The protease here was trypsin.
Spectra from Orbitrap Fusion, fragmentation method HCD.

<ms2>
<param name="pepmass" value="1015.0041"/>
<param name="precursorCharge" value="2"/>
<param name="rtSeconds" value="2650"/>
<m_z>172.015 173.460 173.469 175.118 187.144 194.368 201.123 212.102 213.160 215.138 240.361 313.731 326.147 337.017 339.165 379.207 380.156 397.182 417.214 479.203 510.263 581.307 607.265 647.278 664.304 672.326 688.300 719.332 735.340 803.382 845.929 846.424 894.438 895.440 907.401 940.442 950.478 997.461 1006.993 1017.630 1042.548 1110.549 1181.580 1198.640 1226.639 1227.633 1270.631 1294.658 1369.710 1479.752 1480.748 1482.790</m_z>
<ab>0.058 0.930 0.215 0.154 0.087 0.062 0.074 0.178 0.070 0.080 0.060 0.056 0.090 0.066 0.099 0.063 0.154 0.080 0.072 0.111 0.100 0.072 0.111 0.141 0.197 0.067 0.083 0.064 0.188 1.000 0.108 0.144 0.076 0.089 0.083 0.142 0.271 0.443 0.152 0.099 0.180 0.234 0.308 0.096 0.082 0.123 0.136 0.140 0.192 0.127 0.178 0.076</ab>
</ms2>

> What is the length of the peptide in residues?
Its length is 21 residues.

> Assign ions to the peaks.
y1 = 175.118 | y4 = 479.203 | y6 = 607.265 | y8 = 803.382 | y9 = 940.442 | y10 = 997.461 | y11 = 1110.549 | y12 = 1181.580 | y13 = 1294.658 | y18^2+ = 845.929 | b3 = 339.165 | b7 = 664.304 | b8 = 735.340 | b13 = 1226.639 | b16 = 1479.752 | y19-NH3^2+ = 894.438 | y20-H2O^2+ = 950.478 | b7-NH3 = 647.278 | internal NP = 212.102 | internal NPN = 326.147 | internal ALGH = 379.207 | internal PNGGA = 397.182 | internal PNGGAI = 510.263 | y18^2+ isotope = 846.424 | b13 isotope = 1227.633 | b16 isotope = 1480.748

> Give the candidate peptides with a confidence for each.
1) (pyro)-QLNPNGGAIALGHPVGASGC(cam)R: very high

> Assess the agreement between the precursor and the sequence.
By calculation the m/z is 1015.0052, which means an error of -1.1 ppm.